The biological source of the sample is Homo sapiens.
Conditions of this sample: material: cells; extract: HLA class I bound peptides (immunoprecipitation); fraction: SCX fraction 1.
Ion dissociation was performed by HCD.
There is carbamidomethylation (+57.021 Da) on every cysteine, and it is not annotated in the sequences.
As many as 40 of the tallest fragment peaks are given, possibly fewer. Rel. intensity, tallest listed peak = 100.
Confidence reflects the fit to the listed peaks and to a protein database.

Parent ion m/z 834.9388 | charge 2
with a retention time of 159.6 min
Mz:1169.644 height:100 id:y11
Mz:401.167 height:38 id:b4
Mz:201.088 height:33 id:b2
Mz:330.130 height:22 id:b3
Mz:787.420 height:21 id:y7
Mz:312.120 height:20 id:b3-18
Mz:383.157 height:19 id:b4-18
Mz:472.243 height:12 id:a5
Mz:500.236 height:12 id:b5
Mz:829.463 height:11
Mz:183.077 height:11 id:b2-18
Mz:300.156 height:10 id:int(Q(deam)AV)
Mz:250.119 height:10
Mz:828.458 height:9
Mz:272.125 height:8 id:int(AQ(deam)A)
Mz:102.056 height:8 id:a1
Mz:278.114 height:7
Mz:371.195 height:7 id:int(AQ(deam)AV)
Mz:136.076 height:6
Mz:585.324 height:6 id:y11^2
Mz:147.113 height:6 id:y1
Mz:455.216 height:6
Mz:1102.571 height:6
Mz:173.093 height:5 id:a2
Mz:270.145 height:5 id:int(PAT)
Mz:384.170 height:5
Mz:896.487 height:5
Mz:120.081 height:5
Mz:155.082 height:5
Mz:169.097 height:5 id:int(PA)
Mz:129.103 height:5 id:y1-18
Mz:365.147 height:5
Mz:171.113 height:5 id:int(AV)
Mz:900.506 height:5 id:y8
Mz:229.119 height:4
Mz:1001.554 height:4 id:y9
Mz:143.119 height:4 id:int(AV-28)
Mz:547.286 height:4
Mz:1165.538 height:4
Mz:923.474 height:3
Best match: EAQ(deam)AVPATLPELEATK
Posterior probability: 99%
Modifications: deamidation on Q3
Mass error: +0.8 ppm
Matched intensity: 80%
Bond coverage: 8 of 15
Protein: Plectin (PLEC, Q15149)
Protein positions: 1251-1266
Taxon: Homo sapiens
Observed mass: 1667.863 Da
Stretches of unproven order: E1-A2, P6-A7, P10-T15